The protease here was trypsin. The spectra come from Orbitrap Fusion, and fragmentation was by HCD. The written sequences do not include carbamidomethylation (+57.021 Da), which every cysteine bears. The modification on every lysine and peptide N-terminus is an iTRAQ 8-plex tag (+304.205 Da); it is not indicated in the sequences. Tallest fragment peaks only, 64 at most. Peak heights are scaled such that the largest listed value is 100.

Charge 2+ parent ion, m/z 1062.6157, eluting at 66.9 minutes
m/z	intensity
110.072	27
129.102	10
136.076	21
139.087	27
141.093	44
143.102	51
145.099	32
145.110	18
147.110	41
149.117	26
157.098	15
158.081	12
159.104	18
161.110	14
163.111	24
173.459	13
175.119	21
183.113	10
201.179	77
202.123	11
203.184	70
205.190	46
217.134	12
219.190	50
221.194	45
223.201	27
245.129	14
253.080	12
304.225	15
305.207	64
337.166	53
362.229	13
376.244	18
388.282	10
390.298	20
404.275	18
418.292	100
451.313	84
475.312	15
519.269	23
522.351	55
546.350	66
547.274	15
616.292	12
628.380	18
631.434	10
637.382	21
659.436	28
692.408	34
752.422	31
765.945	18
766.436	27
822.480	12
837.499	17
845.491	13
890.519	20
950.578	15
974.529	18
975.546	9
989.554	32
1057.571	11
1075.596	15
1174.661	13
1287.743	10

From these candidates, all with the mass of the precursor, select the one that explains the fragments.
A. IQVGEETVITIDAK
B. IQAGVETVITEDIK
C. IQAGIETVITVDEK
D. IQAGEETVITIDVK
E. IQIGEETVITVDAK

Best fit: E
Count the b and y ions that match: 5 for A, 3 for B, 3 for C, 3 for D and 13 for E.

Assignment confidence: 99%
Fragment annotation:
- 418.292: b1+
- 451.313: y1+
- 546.350: b2+
- 522.351: y2+
- 659.436: b3+
- 637.382: y3+
- 390.298: a1+
- 974.529: b6+
- 837.499: y5+
- 950.578: y6+
- 1075.596: b7+
- 1174.661: b8+
- 845.491: b5+
- 1057.571: b7-H2O+
- 631.434: a3+
- 1287.743: b9+